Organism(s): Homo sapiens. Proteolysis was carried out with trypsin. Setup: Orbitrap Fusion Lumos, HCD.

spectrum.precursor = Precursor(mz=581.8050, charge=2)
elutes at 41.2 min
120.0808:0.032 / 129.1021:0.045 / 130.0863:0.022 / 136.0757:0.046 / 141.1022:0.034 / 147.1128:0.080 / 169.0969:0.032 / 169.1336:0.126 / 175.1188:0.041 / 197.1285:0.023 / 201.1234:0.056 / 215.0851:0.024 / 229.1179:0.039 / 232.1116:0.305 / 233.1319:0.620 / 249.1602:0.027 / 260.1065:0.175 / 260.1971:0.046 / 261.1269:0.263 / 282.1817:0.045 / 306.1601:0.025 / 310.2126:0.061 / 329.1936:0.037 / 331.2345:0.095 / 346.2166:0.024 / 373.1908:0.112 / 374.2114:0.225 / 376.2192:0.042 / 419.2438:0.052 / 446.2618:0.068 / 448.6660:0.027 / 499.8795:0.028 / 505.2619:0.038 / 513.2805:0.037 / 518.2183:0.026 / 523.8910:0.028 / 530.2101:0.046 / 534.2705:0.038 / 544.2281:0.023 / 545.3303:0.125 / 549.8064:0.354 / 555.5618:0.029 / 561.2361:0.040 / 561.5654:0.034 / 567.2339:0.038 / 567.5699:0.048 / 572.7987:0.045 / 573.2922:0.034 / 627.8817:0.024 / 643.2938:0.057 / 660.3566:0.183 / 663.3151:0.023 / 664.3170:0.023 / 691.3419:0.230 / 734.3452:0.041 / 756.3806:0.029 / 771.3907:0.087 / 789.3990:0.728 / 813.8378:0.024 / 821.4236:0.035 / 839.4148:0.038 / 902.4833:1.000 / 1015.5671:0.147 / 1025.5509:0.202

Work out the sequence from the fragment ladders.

The precursor at m/z 581.8050 with charge 2+ has a neutral mass of 1161.595 Da.

The y series is read from the C-terminus and starts from water plus a proton (19.018):
y1 147.1128: +128.0950 = K
y2 260.1971: +113.0843 = L/I
y3 331.2345: +71.0374 = A
y4 446.2618: +115.0273 = D
y5 545.3303: +99.0685 = V
y6 660.3566: +115.0263 = D
y7 789.3990: +129.0424 = E
y8 902.4833: +113.0843 = L/I
y9 1015.5671: +113.0838 = L/I
Spacing between the final y ion and MH+: 147.04 = M(+15.99)

b-ion series, N-terminus onward, starting at 1.007 (a proton):
b2 261.1269: +260.1196 = a gap, perhaps L/I + M(+15.99), or P + Y
b3 374.2114: +113.0845 = L/I

The match is M(ox)LIEDVDALK (calculated mass 1161.595 Da). Telling L from I takes more than these masses.

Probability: 99%
Annotation: 147.1128 [y1 +K]; 260.1971 [y2 +L]; 331.2345 [y3 +A]; 446.2618 [y4 +D]; 545.3303 [y5 +V]; 660.3566 [y6 +D]; 789.3990 [y7 +E]; 902.4833 [y8 +I]; 1015.5671 [y9 +L]; 261.1269 [b2 +M(ox)L]; 374.2114 [b3 +I]; 129.1021 [y1-H2O]; 130.0863 [y1-NH3]; 771.3907 [y7-H2O]; 197.1285 [b2-CH4SO]; 310.2126 [b3-CH4SO]; 839.4148 [b8-CH4SO]; 233.1319 [a2]; 346.2166 [a3]; 549.8064 [p-CH4SO^2+]; 572.7987 [p-H2O^2+]; 573.2922 [p-NH3^2+]